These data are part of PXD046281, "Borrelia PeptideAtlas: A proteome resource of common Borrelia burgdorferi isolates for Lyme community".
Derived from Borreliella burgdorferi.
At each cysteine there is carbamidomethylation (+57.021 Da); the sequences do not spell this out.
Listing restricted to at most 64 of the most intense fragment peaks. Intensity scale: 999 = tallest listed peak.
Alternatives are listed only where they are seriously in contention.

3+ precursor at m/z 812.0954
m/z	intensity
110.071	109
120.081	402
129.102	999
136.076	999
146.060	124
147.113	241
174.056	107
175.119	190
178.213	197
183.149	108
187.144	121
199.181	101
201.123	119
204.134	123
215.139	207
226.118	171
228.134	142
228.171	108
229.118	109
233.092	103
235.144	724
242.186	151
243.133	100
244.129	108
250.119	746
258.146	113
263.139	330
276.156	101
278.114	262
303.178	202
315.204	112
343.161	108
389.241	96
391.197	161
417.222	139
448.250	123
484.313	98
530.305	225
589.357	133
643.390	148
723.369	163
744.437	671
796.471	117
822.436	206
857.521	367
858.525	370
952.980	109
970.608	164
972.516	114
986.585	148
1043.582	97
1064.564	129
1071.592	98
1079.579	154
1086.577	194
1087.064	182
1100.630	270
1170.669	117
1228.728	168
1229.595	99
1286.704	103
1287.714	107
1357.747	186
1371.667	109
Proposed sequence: YVLDNLDDKADNSLLTLLNQR with an M+1 precursor, moderate or YVLDN[Deamidated]LDDKADNSLLTLLNQR, very low
Either deamidation, or the instrument picked a heavier isotope.
Precursor neutral mass: 2433.264 Da (M+1 peak)
Annotation, taking the likeliest candidate:
  175.119 y1
  303.178 y2
  417.222 y3
  530.305 y4
  643.390 y5
  744.437 y6
  857.521 y7
  970.608 y8
  1286.704 y11
  1357.747 y12
  263.139 b2
  235.144 a2
  343.161 int. LDN
  136.076 imm Y
  858.525 y7 isotope
  1287.714 y11 isotope